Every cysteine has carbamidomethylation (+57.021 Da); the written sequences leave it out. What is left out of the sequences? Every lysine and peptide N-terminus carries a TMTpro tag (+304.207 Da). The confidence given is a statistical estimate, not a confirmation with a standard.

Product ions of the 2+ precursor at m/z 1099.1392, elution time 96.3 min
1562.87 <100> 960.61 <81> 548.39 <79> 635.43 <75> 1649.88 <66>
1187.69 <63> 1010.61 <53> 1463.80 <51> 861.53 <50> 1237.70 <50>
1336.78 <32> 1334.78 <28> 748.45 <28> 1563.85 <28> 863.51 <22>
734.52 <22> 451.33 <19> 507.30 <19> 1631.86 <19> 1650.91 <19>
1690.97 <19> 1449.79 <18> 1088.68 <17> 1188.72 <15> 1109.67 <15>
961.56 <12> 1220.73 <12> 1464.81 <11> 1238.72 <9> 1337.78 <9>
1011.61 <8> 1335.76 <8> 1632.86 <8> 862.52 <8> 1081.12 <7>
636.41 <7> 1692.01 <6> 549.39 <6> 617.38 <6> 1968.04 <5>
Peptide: SDQLLVQVFEVSPK
ID confidence: 0.99
Modifications: only the fixed ones
Molecular formula: C88[13C]14H167N19[15N]4O29
Calculated monoisotopic mass: 2196.2651 Da
Error: -0.6 ppm
Explained intensity: 95%
Bonds covered: 11 of 13
Protein: LysM domain-containing protein (KY5_7199c, A0A291QL12)
Organism: Streptomyces formicae
Observed mass: 2196.264 Da
Order not fixed by the main ion series: S1-D2, Q3-L4
Fragment annotation: [(451.33, "y1"), (507.30, "b2"), (548.39, "y2"), (549.39, "y2 iso1"), (635.43, "y3"), (636.41, "y3 iso1"), (734.52, "y4"), (748.45, "b4"), (861.53, "b5"), (862.52, "b5 iso1"), (863.51, "y5"), (960.61, "b6"), (961.56, "b6 iso1"), (1010.61, "y6"), (1011.61, "y6 iso1"), (1088.68, "b7"), (1109.67, "y7"), (1187.69, "b8"), (1188.72, "b8 iso1"), (1220.73, "y8-NH3"), (1237.70, "y8"), (1238.72, "y8 iso1"), (1334.78, "b9"), (1335.76, "b9 iso1"), (1336.78, "y9"), (1337.78, "y9 iso1"), (1449.79, "y10"), (1463.80, "b10"), (1464.81, "b10 iso1"), (1562.87, "y11 or b11"), (1631.86, "b12-H2O"), (1649.88, "b12"), (1650.91, "b12 iso1"), (1690.97, "y12"), (1692.01, "y12 iso1")]

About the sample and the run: The sample under study is from Streptomyces formicae. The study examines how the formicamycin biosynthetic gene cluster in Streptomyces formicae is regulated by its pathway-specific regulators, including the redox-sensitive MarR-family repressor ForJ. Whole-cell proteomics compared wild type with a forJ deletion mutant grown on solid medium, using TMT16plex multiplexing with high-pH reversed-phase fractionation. Recorded for this sample: material: whole-cell biomass; medium: SFM agar; time: 5 days growth. The digesting enzyme was trypsin. The spectra come from Orbitrap Eclipse, and fragmentation was by CID. Expect fragment mass errors of up to 0.5 m/z.